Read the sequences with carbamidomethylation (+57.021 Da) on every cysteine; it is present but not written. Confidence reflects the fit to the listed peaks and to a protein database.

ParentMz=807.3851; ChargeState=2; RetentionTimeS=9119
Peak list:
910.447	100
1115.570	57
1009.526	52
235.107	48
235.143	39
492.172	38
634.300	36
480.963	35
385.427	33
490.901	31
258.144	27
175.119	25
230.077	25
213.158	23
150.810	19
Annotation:
634.30  y5
910.45  y7 +YL
1009.53  y8 +V
492.17  b4
258.14  y2-H2O
235.11  a2
213.16  int(LV)
230.08  int(ND)
Top hit: DFNDLVYLTQEEK (confidence 0.90)
Mods: none | Molecular formula: C72H108N16O26 | Monoisotopic mass: 1612.7621 Da | Mass error: -4.0 ppm | Bond coverage: 4 of 12 | From protein: Protein translocase subunit SecA (secA, Q9LCT3) | Protein positions: 422-434 | Neutral mass: 1612.756 Da

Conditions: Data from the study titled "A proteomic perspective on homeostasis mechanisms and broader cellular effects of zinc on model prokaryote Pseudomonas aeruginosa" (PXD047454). The sample was taken from Pseudomonas aeruginosa PAO1. Recorded for this sample: material: cells; medium: M9 minimal medium; time: 16 h (mid-log phase). Proteolytic enzyme: trypsin. Instrument: Q Exactive.